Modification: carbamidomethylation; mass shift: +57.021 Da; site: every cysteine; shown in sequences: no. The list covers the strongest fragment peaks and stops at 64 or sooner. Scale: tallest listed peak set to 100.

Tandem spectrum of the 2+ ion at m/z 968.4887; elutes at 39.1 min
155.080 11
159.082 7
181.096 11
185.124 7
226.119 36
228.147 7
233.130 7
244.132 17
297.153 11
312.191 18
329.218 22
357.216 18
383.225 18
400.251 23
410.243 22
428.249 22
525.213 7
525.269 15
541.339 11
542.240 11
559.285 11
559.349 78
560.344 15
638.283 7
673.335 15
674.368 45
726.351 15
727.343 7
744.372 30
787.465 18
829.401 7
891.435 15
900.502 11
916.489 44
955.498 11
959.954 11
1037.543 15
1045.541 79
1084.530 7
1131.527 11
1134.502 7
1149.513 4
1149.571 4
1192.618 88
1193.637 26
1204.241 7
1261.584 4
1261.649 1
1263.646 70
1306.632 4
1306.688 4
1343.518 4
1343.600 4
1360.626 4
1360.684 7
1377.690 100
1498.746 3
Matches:
#1 ATALAMNAFEEIDPTITK 99%
Elemental formula: C85H138N20O29S; Calculated monoisotopic mass: 1934.9659 Da; Precursor mass error: -1.6 ppm; Intensity explained: 75%; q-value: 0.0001; Source protein: Glycosyltransferase (CEY00_Acc08226, A0A2R6RED9); Neutral mass: 1934.963 Da; Residues whose order the peaks leave open: A1-A3, P14-K18
What each peak is: {"155.080": "b2-H2O", "226.119": "b3-H2O", "244.132": "b3", "312.191": "int PTI", "329.218": "a4", "357.216": "b4", "410.243": "b5-H2O", "428.249": "b5", "541.339": "y5-H2O", "559.285": "b6", "559.349": "y5", "673.335": "b7", "674.368": "y6", "726.351": "b8-H2O", "727.343": "b8-NH3", "744.372": "b8", "787.465": "y7", "891.435": "b9", "916.489": "y8", "1045.541": "y9", "1131.527": "b11-H2O", "1149.513": "b11", "1192.618": "y10", "1263.646": "y11", "1360.626": "b13-NH3", "1360.684": "y12-NH3", "1377.690": "y12"}

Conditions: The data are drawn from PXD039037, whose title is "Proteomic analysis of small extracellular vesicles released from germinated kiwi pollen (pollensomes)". Organism(s): Actinidia chinensis. Recorded for this sample: material: extracellular vesicles from pollen; treatment: germinated pollen; medium: germination medium (10% sucrose, boric acid, calcium nitrate). The sample was digested using trypsin. Mass spectrometer: TripleTOF 6600.